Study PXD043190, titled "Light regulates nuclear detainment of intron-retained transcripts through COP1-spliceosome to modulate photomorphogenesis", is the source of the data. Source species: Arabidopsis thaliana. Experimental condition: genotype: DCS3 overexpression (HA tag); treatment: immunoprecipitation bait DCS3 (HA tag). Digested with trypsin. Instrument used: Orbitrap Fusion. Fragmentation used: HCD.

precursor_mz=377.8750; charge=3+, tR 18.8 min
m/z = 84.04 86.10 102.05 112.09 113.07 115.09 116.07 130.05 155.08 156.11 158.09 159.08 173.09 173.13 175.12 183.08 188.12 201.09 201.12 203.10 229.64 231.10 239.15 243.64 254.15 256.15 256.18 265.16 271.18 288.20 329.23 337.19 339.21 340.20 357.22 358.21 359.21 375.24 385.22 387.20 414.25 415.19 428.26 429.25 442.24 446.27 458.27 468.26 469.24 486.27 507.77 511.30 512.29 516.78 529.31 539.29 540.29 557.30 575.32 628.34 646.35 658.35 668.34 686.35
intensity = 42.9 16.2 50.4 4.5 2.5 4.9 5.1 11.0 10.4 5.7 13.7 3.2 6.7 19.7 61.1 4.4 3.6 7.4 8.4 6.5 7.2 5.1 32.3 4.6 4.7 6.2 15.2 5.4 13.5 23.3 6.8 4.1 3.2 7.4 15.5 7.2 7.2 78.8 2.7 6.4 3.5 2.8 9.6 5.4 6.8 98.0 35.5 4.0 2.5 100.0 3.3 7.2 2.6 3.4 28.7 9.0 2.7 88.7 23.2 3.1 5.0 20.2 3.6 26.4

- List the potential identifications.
  VRTEAEASLR (confidence 99%)

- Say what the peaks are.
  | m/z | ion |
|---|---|
| 84.04 | immonium E-H2O |
| 86.10 | immonium L/I |
| 102.05 | immonium E |
| 112.09 | immonium R-NH3 |
| 158.09 | y1-NH3 |
| 159.08 | int. AS |
| 173.09 | int. EA-CO |
| 173.13 | int. SL-CO |
| 175.12 | y1 |
| 183.08 | int. EA-H2O |
| 188.12 | y3++ |
| 201.09 | int. EA |
| 201.12 | int. SL |
| 203.10 | int. TE-CO |
| 231.10 | int. TE |
| 239.15 | b2-NH3 |
| 243.64 | b4++ |
| 256.18 | b2 |
| 271.18 | y2-NH3 |
| 288.20 | y2 |
| 329.23 | a3 |
| 339.21 | b3-H2O |
| 340.20 | b3-NH3 |
| 357.22 | b3 |
| 358.21 | y3-NH3 |
| 375.24 | y3 |
| 387.20 | int. RTE |
| 428.26 | y4-H2O |
| 429.25 | y4-NH3 |
| 446.27 | y4 |
| 458.27 | a4 |
| 468.26 | b4-H2O |
| 469.24 | b4-NH3 |
| 486.27 | b4 |
| 507.77 | y9-H2O++ |
| 516.78 | y9++ |
| 529.31 | a5 |
| 539.29 | b5-H2O |
| 557.30 | b5 |
| 575.32 | y5 |
| 628.34 | y6-H2O |
| 646.35 | y6 |
| 658.35 | a6 |
| 668.34 | b6-H2O |
| 686.35 | b6 |

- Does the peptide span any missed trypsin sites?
  1 missed: after R2.